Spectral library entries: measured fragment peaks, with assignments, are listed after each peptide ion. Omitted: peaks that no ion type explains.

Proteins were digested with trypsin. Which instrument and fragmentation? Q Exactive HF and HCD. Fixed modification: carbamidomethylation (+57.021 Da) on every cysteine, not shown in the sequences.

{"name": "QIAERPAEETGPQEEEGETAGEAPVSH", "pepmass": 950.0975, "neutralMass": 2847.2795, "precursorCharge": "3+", "peakList": [[439.229, 100, "y_4"], [243.108, 59, "y_2"], [696.332, 54, "y_7"], [510.265, 47, "y_5"], [1182.573, 43, "b_11"], [1165.542, 42, "b_11-NH3"], [868.413, 34, "y_9"], [1183.544, 34, "y_12"], [214.155, 33, "a_2"], [1054.478, 33, "y_11"], [767.371, 31, "y_8"], [226.119, 23, "int PQ"], [1024.510, 22, "b_9"], [1125.553, 21, "b_10"], [197.128, 20, "int PV"], [1108.535, 18, "b_10-NH3"], [225.099, 17, "y_2-H2O"], [878.432, 15, "b_8-NH3"], [1164.567, 15, "b_11-H2O"], [1312.571, 15, "y_13"], [355.159, 14, "int PQE"], [1007.473, 14, "b_9-NH3"], [581.304, 13, "b_5-NH3"], [598.328, 12, "b_5"], [895.456, 12, "b_8"], [258.108, 12, "int QE"], [1407.666, 10, "b_13"], [1107.528, 10, "b_10-H2O"], [997.467, 10, "y_10"], [1536.701, 10, "b_14"], [695.336, 10, "b_13-H2O++"], [1390.645, 10, "b_13-NH3"], [1036.461, 10, "y_11-H2O"], [484.203, 10, "int PQEE"], [1441.588, 9, "y_14"], [760.354, 9, "b_14-NH3++"], [284.158, 9, "int PVS"], [582.782, 8, "b_11-H2O++"], [242.148, 8, "b_2"]]}
Confidence: very strong